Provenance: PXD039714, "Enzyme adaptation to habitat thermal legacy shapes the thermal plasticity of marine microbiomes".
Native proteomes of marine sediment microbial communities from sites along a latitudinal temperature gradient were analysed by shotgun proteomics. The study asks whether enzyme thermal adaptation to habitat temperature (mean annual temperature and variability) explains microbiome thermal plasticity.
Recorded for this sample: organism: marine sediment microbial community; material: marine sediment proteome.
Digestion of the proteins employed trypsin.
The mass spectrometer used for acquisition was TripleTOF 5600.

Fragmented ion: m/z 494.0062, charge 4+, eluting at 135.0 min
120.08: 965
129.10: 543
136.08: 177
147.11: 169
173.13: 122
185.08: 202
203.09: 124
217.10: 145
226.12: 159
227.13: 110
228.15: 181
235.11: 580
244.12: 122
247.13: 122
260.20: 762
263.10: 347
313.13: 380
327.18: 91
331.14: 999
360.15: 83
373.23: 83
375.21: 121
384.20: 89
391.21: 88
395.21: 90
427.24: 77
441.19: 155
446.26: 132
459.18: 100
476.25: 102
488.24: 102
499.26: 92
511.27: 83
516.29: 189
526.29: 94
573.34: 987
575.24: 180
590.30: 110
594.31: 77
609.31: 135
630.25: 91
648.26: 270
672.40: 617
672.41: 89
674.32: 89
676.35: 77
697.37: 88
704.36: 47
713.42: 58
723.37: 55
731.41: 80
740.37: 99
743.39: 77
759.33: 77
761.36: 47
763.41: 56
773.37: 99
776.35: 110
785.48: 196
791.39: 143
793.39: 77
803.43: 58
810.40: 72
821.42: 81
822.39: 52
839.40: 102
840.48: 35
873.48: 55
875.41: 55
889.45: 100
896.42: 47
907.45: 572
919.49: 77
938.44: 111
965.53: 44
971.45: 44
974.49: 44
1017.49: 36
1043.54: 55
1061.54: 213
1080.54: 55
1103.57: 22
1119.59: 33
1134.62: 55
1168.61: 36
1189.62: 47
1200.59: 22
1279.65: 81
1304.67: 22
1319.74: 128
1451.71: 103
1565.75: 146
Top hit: FDFDKSVVKPNSYADIK - 0.98
Modified residues: none
Formula: C91H137N21O28
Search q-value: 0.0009
Measured neutral mass: 1971.996 Da
Order not fixed by the main ion series: F3-V7, V8-K9, N11-Y13, A14-D15
Fragment assignments: {"imm F": 120.08, "y2": 260.20, "a2": 235.11, "y8": 907.45, "y1-H2O": 129.10, "b2": 263.10, "imm Y": 136.08, "y1": 147.11, "b14-NH3^2+": 791.39, "y16^3+": 609.31, "y4": 446.26, "b7": 839.40, "y8-H2O": 889.45, "b12-NH3^2+": 674.32, "y7": 810.40, "y10": 1134.62}